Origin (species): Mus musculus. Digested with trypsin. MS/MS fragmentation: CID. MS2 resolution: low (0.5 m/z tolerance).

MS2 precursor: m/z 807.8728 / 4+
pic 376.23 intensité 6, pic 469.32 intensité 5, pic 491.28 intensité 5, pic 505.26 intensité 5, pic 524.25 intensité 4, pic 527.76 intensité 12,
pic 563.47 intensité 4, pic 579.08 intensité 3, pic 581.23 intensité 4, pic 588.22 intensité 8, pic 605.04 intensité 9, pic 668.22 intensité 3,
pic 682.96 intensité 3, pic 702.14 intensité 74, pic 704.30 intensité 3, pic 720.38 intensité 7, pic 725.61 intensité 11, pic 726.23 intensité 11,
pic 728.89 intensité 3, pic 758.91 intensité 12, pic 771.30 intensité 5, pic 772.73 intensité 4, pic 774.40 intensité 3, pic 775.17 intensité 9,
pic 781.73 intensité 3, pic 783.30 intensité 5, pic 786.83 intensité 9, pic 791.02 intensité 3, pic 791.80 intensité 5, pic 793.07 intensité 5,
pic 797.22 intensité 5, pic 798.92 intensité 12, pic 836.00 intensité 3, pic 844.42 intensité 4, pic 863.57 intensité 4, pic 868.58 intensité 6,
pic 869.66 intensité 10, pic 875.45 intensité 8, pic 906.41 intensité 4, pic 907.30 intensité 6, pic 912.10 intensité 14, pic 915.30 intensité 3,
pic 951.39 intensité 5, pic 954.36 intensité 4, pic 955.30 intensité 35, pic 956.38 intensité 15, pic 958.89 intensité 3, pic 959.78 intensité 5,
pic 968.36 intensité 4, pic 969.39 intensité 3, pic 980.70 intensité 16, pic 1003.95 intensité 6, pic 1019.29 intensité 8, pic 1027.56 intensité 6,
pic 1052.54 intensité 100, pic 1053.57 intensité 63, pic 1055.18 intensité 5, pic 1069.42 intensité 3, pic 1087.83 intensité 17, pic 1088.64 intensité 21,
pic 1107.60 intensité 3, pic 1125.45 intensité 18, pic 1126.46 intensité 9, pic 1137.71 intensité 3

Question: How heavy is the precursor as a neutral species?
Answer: 3227.462 Da, which is the difference m/z − 1.00728 multiplied by 4.

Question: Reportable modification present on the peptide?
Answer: Yes, report a TMT 6/10/11-plex tag on the N-terminus and carbamidomethylation on C18.

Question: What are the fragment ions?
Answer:
y4 605.04
y7 954.36
y14²⁺ 912.10
y15²⁺ 968.36
y16²⁺ 1003.95
y17²⁺ 1052.54
y17³⁺ 702.14
y18²⁺ 1087.83
y18³⁺ 725.61
b2 524.25
b3 581.23
b4 668.22
b5 783.30
b7 955.30
b8²⁺ 527.76
b9 1125.45
b18²⁺ 1069.42
y4-NH3 588.22
y19³⁺ or b19³⁺ 758.91
b17-H2O²⁺ or b24³⁺ 980.70
b7 isotope 956.38
b9 isotope 1126.46

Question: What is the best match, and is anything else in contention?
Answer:
1. (+229.16)-FFGSDGDVAPALSHYALC(+57.02)HYADWEDR, very high

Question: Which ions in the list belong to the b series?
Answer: b2, b3, b4, b5, b7, b8, b9 and b18.

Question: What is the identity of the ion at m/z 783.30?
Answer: mz=783.30; ion=b5; description=the first 5 residues (FFGSD), charge 1+

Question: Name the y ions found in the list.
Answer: y4, y7, y14, y15, y16, y17 and y18.

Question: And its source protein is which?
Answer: Non-lysosomal glucosylceramidase (Gba2, Q69ZF3), residues 424 to 449.